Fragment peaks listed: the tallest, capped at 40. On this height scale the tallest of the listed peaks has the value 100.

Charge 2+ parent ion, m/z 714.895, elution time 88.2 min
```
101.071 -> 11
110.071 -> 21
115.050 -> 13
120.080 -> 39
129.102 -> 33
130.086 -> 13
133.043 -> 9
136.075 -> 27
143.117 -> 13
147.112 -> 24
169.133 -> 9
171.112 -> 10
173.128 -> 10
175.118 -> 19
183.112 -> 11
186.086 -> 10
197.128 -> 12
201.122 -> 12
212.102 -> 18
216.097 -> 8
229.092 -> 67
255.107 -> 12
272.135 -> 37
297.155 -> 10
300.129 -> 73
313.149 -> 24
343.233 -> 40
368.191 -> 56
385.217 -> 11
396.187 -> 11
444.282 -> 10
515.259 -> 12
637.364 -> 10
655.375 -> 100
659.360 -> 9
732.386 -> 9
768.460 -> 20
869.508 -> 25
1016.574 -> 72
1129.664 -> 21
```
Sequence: GGNAIFTLPNTPVK [99%]
Elemental formula: C65H105N17O19 | Share of listed intensity explained: 73% | Bonds covered: 10 of 13 | Source protein: Sulfide:quinone oxidoreductase, mitochondrial (MEDL_41493, A0A8S3TB07) | Location: 174-187 | Observed mass: 1427.775 Da
Assignments:
147.112 → y1
343.233 → y3
444.282 → y4
655.375 → y6
768.460 → y7
869.508 → y8
1016.574 → y9
1129.664 → y10
115.050 → b2
229.092 → b3
300.129 → b4
129.102 → y1-H2O
130.086 → y1-NH3
637.364 → y6-H2O
396.187 → b5-NH3
272.135 → a4
169.133 → int PV-CO
186.086 → int NA
197.128 → int PV
212.102 → int PN
216.097 → int NT
313.149 → int PNT
120.080 → Imm-F

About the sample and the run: organism=Mytilus edulis. Sample conditions: material: digestive gland mitochondria; extract: phosphoprotein enrichment; treatment: normoxic control. The sample was digested using trypsin. Acquired on Q Exactive.